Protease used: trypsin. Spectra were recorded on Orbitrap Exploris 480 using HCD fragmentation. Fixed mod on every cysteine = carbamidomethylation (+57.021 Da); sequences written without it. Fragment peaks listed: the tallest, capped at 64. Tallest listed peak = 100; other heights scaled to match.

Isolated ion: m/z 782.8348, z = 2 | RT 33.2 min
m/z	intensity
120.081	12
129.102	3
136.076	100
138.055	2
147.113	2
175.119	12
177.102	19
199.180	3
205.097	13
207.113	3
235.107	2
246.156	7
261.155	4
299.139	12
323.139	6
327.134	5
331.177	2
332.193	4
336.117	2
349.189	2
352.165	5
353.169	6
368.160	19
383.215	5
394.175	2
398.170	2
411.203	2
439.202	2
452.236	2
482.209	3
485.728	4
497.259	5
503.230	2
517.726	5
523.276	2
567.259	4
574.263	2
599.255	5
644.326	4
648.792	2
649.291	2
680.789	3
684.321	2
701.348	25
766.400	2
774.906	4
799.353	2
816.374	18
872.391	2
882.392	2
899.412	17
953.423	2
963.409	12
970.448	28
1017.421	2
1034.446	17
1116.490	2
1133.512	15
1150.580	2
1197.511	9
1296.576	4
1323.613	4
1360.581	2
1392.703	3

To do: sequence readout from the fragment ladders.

A neutral mass of 1563.655 Da follows from the precursor at m/z 782.8348 with charge 2+.

From the C-terminus, the y series, with water plus one proton (19.018) as its origin:
y1 175.119: +156.101 = R
y2 246.156: +71.037 = A
y3 383.215: +137.059 = H
y4 497.259: +114.044 = N
y5 644.326: +147.067 = F
y6 701.348: +57.022 = G
y7 816.374: +115.026 = D
y8 963.409: +147.035 = M(+15.99)
y9 1034.446: +71.037 = A
y10 1197.511: +163.065 = Y
y11 1360.581: +163.070 = Y
Intact peptide (MH+) less the final y ion: 204.08 = a gap, perhaps F + G

Stepping through the b ions from the N-terminus, beginning from a proton (1.007):
b2 205.097: +204.090 = a gap, perhaps F + G
b3 368.160: +163.063 = Y

Reading, N- to C-terminus: {204.090}YYAM(ox)DGFNHAR (unresolved stretches are given as masses).

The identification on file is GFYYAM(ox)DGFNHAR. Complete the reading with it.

204.090 = GF (calculated 204.090)
Peptide mass: 1563.656 Da (calculated).

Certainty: confident
Ion assignments:
* 175.119 = y1
* 246.156 = y2
* 383.215 = y3
* 497.259 = y4
* 644.326 = y5
* 701.348 = y6
* 816.374 = y7
* 963.409 = y8
* 482.209 = y8²⁺
* 1034.446 = y9
* 517.726 = y9²⁺
* 1197.511 = y10
* 599.255 = y10²⁺
* 1360.581 = y11
* 680.789 = y11²⁺
* 205.097 = b2
* 368.160 = b3
* 684.321 = y6-NH3
* 799.353 = y7-NH3
* 899.412 = y8-CH4SO
* 970.448 = y9-CH4SO
* 1017.421 = y9-NH3
* 485.728 = y9-CH4SO²⁺
* 1133.512 = y10-CH4SO
* 567.259 = y10-CH4SO²⁺
* 1296.576 = y11-CH4SO
* 648.792 = y11-CH4SO²⁺
* 177.102 = a2
* 207.113 = internal-YA-CO
* 235.107 = internal-YA
* 299.139 = internal-YY-CO
* 327.134 = internal-YY
* 398.170 = internal-YYA
* 120.081 = immonium F
* 136.076 = immonium Y
* 649.291 = y11-CH4SO²⁺+i